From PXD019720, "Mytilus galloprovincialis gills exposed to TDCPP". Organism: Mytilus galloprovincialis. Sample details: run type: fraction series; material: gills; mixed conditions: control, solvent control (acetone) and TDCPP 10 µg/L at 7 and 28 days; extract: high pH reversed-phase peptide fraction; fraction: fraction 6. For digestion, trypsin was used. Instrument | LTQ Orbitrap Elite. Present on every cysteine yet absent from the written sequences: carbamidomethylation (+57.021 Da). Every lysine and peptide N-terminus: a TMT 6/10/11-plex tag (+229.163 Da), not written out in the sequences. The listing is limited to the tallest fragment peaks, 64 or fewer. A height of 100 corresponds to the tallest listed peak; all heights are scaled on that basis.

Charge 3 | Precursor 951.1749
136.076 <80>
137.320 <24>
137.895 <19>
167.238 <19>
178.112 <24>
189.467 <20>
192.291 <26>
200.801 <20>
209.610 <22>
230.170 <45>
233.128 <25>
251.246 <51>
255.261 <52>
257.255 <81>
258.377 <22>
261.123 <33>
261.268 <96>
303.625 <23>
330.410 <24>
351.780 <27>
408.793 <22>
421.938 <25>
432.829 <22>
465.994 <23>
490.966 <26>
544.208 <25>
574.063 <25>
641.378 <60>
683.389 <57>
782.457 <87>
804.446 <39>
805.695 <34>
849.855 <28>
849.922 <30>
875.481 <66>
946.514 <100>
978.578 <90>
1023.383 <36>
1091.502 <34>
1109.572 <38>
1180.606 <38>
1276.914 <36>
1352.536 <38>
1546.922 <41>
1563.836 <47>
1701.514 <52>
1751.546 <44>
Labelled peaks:
683.389  y(4)
782.457  y(5) +V
978.578  y(7) +PV
641.378  b(5)
804.446  b(6) +Y
875.481  b(7) +A
946.514  b(8) +A
1109.572  b(9) +Y
1180.606  b(10) +A
136.076  imm(Y)
230.170  intact tag
First choice: GPSVAYAAYAAPYYQAPVVGSYK
Certainty: high
Modified residues: only the fixed ones | Molecular formula: C130[13C]8H201N27[15N]2O36 | Error: +1.1 ppm | Protein match: Uncharacterized protein (MGAL_10B003274, A0A8B6EZW5) | Protein positions: 258-280 | Species: Mytilus galloprovincialis | Order not fixed by the main ion series: G1-A5, A11-A16, P17-V18, G20-K23